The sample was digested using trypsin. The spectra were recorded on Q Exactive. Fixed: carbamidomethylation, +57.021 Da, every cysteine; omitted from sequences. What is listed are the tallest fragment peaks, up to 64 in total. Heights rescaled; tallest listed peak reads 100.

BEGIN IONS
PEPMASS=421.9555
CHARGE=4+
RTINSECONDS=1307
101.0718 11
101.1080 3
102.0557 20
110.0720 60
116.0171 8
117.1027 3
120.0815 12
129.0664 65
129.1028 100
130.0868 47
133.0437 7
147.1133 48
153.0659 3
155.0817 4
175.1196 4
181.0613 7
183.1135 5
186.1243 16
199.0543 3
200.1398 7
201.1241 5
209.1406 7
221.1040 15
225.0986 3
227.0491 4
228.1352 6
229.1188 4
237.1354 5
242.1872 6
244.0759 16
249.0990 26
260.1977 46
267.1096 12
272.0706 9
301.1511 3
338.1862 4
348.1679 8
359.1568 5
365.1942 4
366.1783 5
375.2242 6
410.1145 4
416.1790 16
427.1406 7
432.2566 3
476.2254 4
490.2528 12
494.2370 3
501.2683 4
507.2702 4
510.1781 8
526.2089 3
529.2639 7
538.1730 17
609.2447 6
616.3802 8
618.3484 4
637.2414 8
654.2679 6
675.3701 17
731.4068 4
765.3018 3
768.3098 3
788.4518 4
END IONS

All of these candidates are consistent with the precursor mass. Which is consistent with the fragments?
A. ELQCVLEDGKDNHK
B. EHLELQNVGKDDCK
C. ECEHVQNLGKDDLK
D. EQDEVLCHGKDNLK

Which one? C, ECEHVQNLGKDDLK.

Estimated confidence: 0.99
Peak identities: imm. Q (101.0718), imm. K (101.1080), a1 (102.0557), imm. H (110.0720), y1-H2O (129.1028), y1-NH3 (130.0868), imm. C(cam) (133.0437), y1 (147.1133), y2-H2O (242.1872), y2 (260.1977), b2-H2O (272.0706), internal-GKD (301.1511), y6 2+ (338.1862), internal-EHV-H2O (348.1679), internal-KDD (359.1568), internal-HVQ (365.1942), internal-EHV (366.1783), y3 (375.2242), internal-GKDD (416.1790), internal-CEH (427.1406), y4 (490.2528), internal-EHVQ (494.2370), y9-NH3 2+ (507.2702), internal-CEHV (526.2089), b4-H2O (538.1730), y5 (618.3484), b5-H2O (637.2414), y6 (675.3701), b6-H2O (765.3018), y7 (788.4518)